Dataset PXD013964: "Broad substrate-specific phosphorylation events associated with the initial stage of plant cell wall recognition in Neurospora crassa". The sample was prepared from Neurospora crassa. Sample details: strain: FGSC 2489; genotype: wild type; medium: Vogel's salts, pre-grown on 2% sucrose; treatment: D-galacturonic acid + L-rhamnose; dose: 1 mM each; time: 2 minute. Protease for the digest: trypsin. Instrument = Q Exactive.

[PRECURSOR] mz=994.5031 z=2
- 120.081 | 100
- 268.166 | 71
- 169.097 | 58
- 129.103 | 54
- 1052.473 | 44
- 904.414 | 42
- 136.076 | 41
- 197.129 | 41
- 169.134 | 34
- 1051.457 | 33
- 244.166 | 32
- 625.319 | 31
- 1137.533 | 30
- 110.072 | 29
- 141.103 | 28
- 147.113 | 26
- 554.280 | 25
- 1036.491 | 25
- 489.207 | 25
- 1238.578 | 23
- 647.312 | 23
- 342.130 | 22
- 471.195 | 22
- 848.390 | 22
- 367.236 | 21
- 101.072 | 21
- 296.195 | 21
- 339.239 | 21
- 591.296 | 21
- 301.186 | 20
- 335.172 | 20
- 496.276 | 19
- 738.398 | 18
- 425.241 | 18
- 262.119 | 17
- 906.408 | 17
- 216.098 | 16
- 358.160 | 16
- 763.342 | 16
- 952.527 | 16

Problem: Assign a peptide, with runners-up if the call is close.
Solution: APVVEEIITTTAGDDEVTK
Est. probability: 0.99

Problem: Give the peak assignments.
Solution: {"y1-H2O+": 129.10, "a2+": 141.10, "y1+": 147.11, "b2+": 169.10, "b3+": 268.17, "internal PVV": 296.20, "a4+": 339.24, "internal VEE": 358.16, "b4+": 367.24, "internal PVVE": 425.24, "b5+": 496.28, "internal PVVEE": 554.28, "y5+": 591.30, "b6+": 625.32, "b7+": 738.40, "y7+": 763.34, "b9+": 952.53, "y10+": 1036.49, "y11+": 1137.53}